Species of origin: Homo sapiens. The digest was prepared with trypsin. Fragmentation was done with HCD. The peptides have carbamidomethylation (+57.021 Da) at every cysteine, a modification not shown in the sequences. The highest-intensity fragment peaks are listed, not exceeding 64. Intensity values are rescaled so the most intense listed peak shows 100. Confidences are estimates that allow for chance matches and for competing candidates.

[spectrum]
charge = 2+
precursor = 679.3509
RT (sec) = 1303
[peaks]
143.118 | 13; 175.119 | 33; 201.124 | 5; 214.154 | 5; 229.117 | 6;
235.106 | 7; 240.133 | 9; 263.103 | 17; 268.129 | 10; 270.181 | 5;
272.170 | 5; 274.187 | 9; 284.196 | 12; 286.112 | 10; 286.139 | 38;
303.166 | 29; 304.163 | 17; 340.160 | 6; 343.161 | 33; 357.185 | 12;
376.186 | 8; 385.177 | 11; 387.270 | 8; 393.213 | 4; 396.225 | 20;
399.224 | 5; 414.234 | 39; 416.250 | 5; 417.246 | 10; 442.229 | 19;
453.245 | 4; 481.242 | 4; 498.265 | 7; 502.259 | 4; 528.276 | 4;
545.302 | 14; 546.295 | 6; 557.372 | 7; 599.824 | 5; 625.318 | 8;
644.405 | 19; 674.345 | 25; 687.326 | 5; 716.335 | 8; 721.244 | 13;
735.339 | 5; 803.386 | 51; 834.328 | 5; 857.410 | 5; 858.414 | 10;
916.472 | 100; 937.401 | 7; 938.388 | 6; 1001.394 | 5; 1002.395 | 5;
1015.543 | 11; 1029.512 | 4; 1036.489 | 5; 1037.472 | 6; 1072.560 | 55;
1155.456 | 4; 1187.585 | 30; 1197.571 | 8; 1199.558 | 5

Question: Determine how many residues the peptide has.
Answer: 11 residues.

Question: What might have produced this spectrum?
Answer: [Acetyl]-KDGVLEEQIER
Posterior probability: 99%

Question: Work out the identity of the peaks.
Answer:
- a1+, 143.118
- y1+, 175.119
- b2-H2O+, 268.129
- internal GVL, 270.181
- b2+, 286.139
- y2+, 304.163
- b3+, 343.161
- internal GVLE, 399.224
- a4+, 414.234
- y3+, 417.246
- b4+, 442.229
- y4-NH3+, 528.276
- y4+, 545.302
- y5+, 674.345
- y6+, 803.386
- y7+, 916.472
- y8+, 1015.543
- y9+, 1072.560
- y10+, 1187.585

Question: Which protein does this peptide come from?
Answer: Nuclear cap-binding protein subunit 1 (NCBP1, Q09161), residues 684 to 694.

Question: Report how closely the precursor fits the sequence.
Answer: Against the calculated m/z of 679.3515, the error is -0.9 ppm.